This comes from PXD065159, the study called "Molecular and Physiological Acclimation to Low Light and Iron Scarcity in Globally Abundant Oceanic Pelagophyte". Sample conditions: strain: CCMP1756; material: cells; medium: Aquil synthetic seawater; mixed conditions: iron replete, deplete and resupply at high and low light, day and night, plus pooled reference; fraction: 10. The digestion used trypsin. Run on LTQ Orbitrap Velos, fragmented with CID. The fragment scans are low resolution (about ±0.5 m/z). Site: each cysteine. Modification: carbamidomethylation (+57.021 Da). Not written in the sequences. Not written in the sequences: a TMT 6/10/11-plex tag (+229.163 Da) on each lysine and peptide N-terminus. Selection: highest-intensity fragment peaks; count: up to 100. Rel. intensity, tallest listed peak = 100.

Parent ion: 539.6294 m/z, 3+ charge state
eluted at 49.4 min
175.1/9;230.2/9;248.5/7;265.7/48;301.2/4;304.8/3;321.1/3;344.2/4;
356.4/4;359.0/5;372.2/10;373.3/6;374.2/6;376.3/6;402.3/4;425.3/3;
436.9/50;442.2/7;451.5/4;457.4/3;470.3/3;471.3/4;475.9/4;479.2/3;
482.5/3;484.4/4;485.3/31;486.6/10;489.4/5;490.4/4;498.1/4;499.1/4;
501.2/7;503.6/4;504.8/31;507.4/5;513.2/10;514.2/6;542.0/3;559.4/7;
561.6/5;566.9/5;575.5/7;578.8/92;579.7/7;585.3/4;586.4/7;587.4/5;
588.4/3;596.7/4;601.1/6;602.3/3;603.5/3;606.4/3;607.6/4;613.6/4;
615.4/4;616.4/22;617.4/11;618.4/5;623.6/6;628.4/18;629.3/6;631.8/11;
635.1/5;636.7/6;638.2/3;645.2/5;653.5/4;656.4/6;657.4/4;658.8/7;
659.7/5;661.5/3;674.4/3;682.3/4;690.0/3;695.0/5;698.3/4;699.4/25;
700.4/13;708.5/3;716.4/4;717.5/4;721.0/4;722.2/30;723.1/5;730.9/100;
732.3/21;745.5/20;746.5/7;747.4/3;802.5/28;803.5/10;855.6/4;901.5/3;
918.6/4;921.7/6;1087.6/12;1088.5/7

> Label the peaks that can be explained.
436.9 y(8)^2; 265.7 y(4)^2; 485.3 b(3); 722.2 b(12)^2; 802.5 b(6); 699.4 y(6)-17; 616.4 b(4); 745.5 b(5); 628.4 y(5)-17; 700.4 y(6)-17+i; 1087.6 b(9); 617.4 b(4)+i; 803.5 b(6)+i; 513.2 y(4)-17; 372.2 b(2); 175.1 y(1); 230.2 y(3)^2; 658.8 y(12)^2; 1088.5 b(9)+i; 746.5 b(5)+i; 629.3 y(5)-17+i; 344.2 a(2); 301.2 b(1); 716.4 y(6); 901.5 b(7); 457.4 a(3)

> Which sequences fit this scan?
1. AALMEGVADAQRR, probability 99%

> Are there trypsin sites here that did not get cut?
After R12; 1 in total.

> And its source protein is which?
HIT domain-containing protein (PCAL00307_LOCUS21550, A0A7S4EDA1), residues 129 to 141; the same sequence is also encoded elsewhere (other genes: 1).